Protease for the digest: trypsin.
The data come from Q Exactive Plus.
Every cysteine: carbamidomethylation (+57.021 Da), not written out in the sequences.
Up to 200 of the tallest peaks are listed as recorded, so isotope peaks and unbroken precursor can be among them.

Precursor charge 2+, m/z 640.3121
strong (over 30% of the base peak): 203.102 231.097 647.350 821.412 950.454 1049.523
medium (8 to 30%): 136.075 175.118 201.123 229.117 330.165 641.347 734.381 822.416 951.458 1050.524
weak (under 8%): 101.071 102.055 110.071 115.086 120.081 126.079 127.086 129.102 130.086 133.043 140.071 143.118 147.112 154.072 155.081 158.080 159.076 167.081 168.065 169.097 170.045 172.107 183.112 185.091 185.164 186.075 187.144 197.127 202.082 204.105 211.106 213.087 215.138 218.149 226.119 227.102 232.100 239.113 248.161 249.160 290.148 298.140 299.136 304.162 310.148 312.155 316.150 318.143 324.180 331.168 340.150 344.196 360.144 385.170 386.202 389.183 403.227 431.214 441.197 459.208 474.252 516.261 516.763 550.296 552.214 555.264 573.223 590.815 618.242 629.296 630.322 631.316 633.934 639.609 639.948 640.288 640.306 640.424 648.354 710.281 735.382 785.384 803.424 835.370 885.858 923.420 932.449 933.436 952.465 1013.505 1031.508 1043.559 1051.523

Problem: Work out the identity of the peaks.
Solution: y1 = 175.118 | y2 = 304.162 | y3 = 403.227 | y4 = 550.296 | y5 = 647.350 | y5^2+ = 324.180 | y6 = 734.381 | y7 = 821.412 | y8 = 950.454 | y9 = 1049.523 | b2 = 231.097 | b3 = 330.165 | b4 = 459.208 | y3-NH3 = 386.202 | y5-NH3 = 630.322 | y8-H2O = 932.449 | y8-NH3 = 933.436 | y9-H2O = 1031.508 | y9-H2O^2+ = 516.261 | b2-H2O = 213.087 | b3-H2O = 312.155 | b4-H2O = 441.197 | a2 = 203.102 | a4 = 431.214 | precursor^2+ = 640.306 | int SP-H2O = 167.081 | int SP = 185.091 | int EV-CO = 201.123 | int EV-H2O = 211.106 | int EV = 229.117 | int VES-H2O = 298.140 | int VES = 316.150 | int PFV = 344.196 | imm(E) = 102.055 | imm(F) = 120.081 | a2 iso1 = 204.105 | b2 iso1 = 232.100 | b3 iso1 = 331.168 | y9-H2O^2+ iso1 = 516.763 | y5 iso1 = 648.354 | y6 iso1 = 735.382 | y7 iso1 = 822.416 | y8 iso1 = 951.458 | y8 iso2 = 952.465 | y9 iso1 = 1050.524 | y9 iso2 = 1051.523

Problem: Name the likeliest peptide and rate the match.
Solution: TEVESSPFVER, probability 99%

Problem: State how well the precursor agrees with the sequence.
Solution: With a calculated m/z of 640.3119, the error comes to +0.4 ppm.